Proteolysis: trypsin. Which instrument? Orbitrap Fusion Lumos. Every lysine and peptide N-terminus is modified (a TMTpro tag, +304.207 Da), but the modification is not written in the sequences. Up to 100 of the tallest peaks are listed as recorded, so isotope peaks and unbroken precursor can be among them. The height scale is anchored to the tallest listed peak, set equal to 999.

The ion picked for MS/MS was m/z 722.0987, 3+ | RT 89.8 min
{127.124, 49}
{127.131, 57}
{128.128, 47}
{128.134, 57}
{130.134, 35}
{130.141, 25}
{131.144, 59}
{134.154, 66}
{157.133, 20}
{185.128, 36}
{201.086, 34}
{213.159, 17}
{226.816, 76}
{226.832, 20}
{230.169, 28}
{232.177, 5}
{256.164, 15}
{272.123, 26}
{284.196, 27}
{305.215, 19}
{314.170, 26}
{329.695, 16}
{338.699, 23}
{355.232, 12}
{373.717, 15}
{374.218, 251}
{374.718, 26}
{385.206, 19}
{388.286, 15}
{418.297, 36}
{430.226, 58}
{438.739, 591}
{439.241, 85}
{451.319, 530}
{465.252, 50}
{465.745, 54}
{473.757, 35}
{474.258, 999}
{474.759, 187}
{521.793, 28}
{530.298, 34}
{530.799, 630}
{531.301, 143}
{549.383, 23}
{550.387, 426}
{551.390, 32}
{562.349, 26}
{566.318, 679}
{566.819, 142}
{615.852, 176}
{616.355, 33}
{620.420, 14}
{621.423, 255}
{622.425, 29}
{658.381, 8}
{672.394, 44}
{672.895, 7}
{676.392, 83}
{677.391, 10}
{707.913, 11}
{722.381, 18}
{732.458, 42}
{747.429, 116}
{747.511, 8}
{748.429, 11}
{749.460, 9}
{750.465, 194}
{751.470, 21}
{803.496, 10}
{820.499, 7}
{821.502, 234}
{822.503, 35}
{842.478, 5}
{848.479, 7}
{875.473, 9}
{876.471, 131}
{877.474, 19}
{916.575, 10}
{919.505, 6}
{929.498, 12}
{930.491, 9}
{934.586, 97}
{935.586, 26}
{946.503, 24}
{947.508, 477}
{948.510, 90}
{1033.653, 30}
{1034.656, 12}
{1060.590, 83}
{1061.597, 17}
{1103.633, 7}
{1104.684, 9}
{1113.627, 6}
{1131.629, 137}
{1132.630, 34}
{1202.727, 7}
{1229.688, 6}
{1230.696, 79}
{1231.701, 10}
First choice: LGSNAEALAVIAEAVK
Confidence in the match: confident
PTMs: only the fixed ones | Theoretical neutral mass: 2163.2760 Da | Mass error: -0.8 ppm | Explained intensity: 47% | Backbone bonds with an ion: 14 of 15
Fragment matches: y1 at 451.319, y2 at 550.387, y3 at 621.423, y4 at 750.465, y5 at 821.502, y6 at 934.586, y7 at 1033.653, y8 at 1104.684, b1 at 418.297, b3 at 562.349, b4 at 676.392, b5 at 747.429, b6 at 876.471, b7 at 947.508, b8 at 1060.590, b9 at 1131.629, b10 at 1230.696, y4-H2O at 732.458, y5-H2O at 803.496, y6-H2O at 916.575, b4-H2O at 658.381, b7-H2O at 929.498, b9-H2O at 1113.627, a6 at 848.479, a9 at 1103.633, internal AL-CO at 157.133, internal AL at 185.128, internal AE at 201.086, internal VI at 213.159, internal ALA at 256.164, internal AEA at 272.123, internal LAV at 284.196, internal EAL at 314.170, internal ALAV at 355.232, internal AEAL at 385.206, intact tag at 305.215, reporter at 127.124, reporter at 127.131, reporter at 128.128, reporter at 128.134, reporter at 130.134, reporter at 130.141, reporter at 131.144, reporter at 134.154, y2+i at 551.390, y3+i at 622.425, b4+i at 677.391, b5+i at 748.429, y4+i at 751.470, y5+i at 822.503, b6+i at 877.474, y6+i at 935.586, b7+i at 948.510, y7+i at 1034.656, b8+i at 1061.597, b9+i at 1132.630, b10+i at 1231.701